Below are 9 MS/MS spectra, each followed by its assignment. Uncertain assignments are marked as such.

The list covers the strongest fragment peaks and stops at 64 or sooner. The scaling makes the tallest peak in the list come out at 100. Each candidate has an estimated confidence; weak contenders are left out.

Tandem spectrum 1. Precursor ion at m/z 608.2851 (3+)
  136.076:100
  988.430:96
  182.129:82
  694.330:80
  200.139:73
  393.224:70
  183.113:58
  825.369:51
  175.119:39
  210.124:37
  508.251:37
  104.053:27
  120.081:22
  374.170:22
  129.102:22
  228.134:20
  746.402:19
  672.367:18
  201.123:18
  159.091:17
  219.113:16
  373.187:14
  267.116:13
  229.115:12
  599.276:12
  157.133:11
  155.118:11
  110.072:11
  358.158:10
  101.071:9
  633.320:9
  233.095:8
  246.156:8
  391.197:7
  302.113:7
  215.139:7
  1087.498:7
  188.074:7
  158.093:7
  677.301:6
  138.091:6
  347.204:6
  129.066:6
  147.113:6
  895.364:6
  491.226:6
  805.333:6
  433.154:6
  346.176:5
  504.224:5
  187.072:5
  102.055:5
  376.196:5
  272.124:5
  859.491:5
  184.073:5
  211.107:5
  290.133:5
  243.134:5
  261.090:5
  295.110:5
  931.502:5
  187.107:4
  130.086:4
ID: ALEEAGELLDQMNMEK picked at isotope +2
Reliability: 0.50
Lower-ranked matches: n/a
Assignments: y1 147.113, y7 895.364, y1-H2O 129.102, y1-NH3 130.086, a2 157.133, imm Q 101.071, imm E 102.055, imm M 104.053

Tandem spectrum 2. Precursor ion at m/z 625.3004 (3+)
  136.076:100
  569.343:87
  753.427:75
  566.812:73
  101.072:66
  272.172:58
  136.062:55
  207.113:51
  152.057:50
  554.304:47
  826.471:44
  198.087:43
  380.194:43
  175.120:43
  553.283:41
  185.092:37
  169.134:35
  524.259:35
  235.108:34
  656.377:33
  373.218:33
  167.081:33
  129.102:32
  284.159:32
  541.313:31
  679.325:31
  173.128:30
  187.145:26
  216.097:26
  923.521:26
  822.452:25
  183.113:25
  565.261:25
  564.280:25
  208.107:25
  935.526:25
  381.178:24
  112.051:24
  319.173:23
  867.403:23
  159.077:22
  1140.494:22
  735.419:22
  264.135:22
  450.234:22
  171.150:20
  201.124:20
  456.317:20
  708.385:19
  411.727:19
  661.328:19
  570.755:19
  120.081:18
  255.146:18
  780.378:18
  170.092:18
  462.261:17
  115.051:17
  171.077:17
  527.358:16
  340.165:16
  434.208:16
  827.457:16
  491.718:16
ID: GGQGTQAS[+79.9663]SPPPSDAPVIK
Reliability: 0.20
Lower-ranked matches: GGQGTQASS[+79.9663]PPPSDAPVIK (prob. 0.20); GGQGT[+79.9663]QASSPPPSDAPVIK (prob. 0.15)
Assignments (top candidate): y4 456.317, y5 527.358, y8 826.471, y9 923.521, y9++ 462.261, y11++ 554.304, b2 115.051, y1-H2O 129.102, imm Q 101.072

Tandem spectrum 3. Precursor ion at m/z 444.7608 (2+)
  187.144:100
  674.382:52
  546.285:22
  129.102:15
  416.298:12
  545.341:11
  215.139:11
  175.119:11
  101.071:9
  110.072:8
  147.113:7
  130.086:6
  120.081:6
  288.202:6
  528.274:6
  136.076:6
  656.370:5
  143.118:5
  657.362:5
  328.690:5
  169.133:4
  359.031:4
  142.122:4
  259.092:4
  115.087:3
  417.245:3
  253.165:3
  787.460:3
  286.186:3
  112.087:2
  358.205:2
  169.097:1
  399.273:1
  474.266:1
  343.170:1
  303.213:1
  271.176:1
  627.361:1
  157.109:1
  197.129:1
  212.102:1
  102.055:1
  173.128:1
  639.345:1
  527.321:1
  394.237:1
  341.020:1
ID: no reliable match

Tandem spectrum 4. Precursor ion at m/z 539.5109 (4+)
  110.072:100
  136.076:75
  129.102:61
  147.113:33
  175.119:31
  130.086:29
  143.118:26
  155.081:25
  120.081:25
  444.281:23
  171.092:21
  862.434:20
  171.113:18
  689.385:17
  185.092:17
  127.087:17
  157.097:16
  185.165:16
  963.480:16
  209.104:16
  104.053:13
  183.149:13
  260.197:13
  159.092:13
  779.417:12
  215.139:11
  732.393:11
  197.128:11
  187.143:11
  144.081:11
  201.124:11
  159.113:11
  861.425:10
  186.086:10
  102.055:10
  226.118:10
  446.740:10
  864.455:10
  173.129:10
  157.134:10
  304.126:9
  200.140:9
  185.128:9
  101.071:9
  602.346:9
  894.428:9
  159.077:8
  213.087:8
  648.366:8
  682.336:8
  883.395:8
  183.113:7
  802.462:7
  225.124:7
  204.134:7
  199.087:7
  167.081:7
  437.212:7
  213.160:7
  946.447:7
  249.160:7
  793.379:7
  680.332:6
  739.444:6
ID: SPDAHADLYMHNLSASPSLK picked at isotope +1
Reliability: 0.70
Lower-ranked matches: SPDAHADLYMHN[+0.9840]LSASPSLK (prob. 0.20)
Assignments (top candidate): y1 147.113, y2 260.197, y4 444.281, y6 602.346, y7 689.385, y8 802.462, b2 185.092, y1-H2O 129.102, y1-NH3 130.086, b2-H2O 167.081, a2 157.097, int. HADL 437.212, imm M 104.053, imm H 110.072, imm Y 136.076

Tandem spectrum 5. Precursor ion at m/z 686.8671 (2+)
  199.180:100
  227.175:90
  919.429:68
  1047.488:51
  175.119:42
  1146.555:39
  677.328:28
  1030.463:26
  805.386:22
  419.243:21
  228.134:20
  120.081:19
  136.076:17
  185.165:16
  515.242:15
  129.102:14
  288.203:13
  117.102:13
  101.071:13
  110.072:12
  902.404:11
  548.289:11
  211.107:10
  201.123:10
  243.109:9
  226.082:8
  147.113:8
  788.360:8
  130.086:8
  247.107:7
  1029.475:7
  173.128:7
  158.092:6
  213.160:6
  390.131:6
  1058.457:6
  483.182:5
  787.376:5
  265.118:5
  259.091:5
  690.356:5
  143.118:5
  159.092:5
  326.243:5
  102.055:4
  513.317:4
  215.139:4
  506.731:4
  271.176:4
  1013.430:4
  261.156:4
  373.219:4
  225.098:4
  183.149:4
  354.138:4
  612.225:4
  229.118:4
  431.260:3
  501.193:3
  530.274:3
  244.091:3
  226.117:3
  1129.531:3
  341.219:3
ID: no peptide assigned

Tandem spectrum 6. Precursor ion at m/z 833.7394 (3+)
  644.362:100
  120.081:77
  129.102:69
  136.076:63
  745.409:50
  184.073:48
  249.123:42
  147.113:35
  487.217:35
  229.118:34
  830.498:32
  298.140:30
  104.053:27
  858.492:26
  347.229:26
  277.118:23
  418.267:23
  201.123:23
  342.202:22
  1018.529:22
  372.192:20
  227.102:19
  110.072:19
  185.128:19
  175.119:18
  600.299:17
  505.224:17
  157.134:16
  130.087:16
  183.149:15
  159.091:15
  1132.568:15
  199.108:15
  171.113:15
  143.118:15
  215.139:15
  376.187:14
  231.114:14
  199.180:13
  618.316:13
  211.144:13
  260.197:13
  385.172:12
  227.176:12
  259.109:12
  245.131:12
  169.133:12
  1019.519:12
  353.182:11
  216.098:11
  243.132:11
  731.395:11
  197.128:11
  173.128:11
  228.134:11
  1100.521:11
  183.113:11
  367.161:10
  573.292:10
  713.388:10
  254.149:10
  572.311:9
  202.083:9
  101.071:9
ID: EFLDLLMASTNMNC[+57.0215]LTPEASLK picked at isotope +1
Reliability: 0.95
Lower-ranked matches: n/a
Assignments: y1 147.113, y2 260.197, y3 347.229, y4 418.267, y6 644.362, y7 745.409, y8 858.492, y9 1018.529, y10 1132.568, b2 277.118, b4 505.224, b5 618.316, b6 731.395, y1-H2O 129.102, y1-NH3 130.087, y4-NH3++ 201.123, b2-H2O 259.109, b3-H2O 372.192, b4-H2O 487.217, b5-H2O 600.299, b6-H2O 713.388, a2 249.123, int. TP-CO 171.113, int. LT-H2O 197.128, int. TP 199.108, int. LL-CO 199.180, int. LT 215.139, int. TN 216.098, int. PE 227.102, int. LL 227.176, int. LD 229.118, int. LM 245.131, int. PEA 298.140, int. LDL 342.202, int. FLD 376.187, int. PEAS 385.172, imm M 104.053, imm F 120.081

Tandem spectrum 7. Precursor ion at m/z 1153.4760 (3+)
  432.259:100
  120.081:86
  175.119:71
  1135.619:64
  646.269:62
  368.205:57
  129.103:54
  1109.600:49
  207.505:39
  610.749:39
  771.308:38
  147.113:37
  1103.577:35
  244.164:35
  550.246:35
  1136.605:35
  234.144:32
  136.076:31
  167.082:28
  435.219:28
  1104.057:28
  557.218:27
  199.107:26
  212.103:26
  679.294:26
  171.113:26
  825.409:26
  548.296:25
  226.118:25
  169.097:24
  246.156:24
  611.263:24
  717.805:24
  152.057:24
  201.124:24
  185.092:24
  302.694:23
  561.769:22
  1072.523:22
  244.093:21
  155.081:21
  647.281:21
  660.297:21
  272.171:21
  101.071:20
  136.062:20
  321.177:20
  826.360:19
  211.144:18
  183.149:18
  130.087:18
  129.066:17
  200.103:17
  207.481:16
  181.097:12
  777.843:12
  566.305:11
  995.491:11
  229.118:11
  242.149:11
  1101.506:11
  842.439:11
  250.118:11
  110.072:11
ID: RAAS[+79.9663]PTPSENEVDIAGALFNNDS[+79.9663]DFEDNSSK picked at isotope +1
Reliability: 0.75
Lower-ranked matches: n/a
Assignments: y1 147.113, y2 234.144, y3 321.177, y4 435.219, y5 550.246, y6 679.294, y7 826.360, b11++ 610.749, b12++ 660.297, b13++ 717.805, y1-H2O 129.103, y1-NH3 130.087, b4-H3PO4 368.205, b6-H3PO4 566.305, b6-H2O 646.269, b11-H3PO4++ 561.769, int. AGA 200.103, int. IAG 242.149, int. PSENE 557.218, imm F 120.081

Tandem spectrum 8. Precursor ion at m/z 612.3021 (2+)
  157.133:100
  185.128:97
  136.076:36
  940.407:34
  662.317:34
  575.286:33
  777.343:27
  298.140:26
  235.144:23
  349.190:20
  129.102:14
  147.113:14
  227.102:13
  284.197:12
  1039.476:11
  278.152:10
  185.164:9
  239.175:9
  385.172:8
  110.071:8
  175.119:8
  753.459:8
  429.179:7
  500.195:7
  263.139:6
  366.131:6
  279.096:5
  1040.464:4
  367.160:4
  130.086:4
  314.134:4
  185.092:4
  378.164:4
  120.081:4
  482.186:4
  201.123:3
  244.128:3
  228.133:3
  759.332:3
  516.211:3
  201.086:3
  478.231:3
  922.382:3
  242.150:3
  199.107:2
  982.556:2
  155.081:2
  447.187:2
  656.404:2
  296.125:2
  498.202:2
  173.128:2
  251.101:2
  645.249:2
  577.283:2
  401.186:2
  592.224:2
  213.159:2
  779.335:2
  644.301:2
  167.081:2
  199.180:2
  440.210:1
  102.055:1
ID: ALVYDSPEAMK
Reliability: 0.99
Lower-ranked matches: n/a
Assignments: y1 147.113, y2 278.152, y3 349.190, y4 478.231, y5 575.286, y6 662.317, y7 777.343, y8 940.407, y9 1039.476, b2 185.128, b3 284.197, y1-H2O 129.102, y1-NH3 130.086, y6-H2O 644.301, y7-H2O 759.332, a2 157.133, int. SP-H2O 167.081, int. SP 185.092, int. LV-CO 185.164, int. PE-CO 199.107, int. EA 201.086, int. LV 213.159, int. PE 227.102, int. VY-CO 235.144, int. YD-CO 251.101, int. VY 263.139, int. YD 279.096, int. SPE-H2O 296.125, int. PEA 298.140, int. SPE 314.134, int. YDS 366.131, int. VYD 378.164, int. SPEA 385.172, int. PEAM 429.179, imm E 102.055, imm Y 136.076

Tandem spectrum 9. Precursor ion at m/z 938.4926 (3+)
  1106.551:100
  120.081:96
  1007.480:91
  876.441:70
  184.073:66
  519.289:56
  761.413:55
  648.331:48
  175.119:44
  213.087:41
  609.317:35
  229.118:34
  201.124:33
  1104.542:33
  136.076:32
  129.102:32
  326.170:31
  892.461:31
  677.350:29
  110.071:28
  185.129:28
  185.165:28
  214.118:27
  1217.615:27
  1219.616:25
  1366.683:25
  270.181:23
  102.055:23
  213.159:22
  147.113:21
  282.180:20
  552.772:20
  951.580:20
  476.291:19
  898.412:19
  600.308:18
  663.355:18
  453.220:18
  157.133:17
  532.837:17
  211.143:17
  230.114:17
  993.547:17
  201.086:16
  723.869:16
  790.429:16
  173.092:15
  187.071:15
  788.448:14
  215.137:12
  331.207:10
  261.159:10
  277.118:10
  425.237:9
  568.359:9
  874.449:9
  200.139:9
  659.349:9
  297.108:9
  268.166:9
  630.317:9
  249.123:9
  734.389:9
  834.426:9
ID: APFHPLAGTPDLVEFIVMDIESTGVR picked at isotope +2
Reliability: 0.99
Lower-ranked matches: n/a
Assignments: y1 175.119, y3 331.207, y5 519.289, y6 648.331, y7 761.413, y8 876.441, y9 1007.480, y10 1106.551, y11 1219.616, y12 1366.683, b4 453.220, b6 663.355, b7 734.389, b9 892.461, b11 1104.542, b11++ 552.772, b12 1217.615, b12++ 609.317, y6-H2O 630.317, b9-H2O 874.449, b12-H2O++ 600.308, int. LA-CO 157.133, int. LA 185.129, int. LV-CO 185.165, int. DL-CO 201.124, int. PL 211.143, int. PD 213.087, int. LV 213.159, int. DL 229.118, int. AGT 230.114, int. EF-CO 249.123, int. FI 261.159, int. EF 277.118, int. PLA 282.180, int. PDL 326.170, int. PDLV 425.237, imm E 102.055, imm H 110.071, imm F 120.081

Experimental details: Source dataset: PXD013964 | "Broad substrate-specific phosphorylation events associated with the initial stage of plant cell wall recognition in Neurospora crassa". The sample was prepared from Neurospora crassa. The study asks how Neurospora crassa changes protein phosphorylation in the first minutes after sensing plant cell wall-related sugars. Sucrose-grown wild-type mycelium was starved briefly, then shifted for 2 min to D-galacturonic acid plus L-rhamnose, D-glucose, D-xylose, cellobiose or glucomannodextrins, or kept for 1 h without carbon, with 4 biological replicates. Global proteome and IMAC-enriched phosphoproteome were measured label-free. Peptides were produced with trypsin as the protease. Measurements were performed with Q Exactive as the instrument.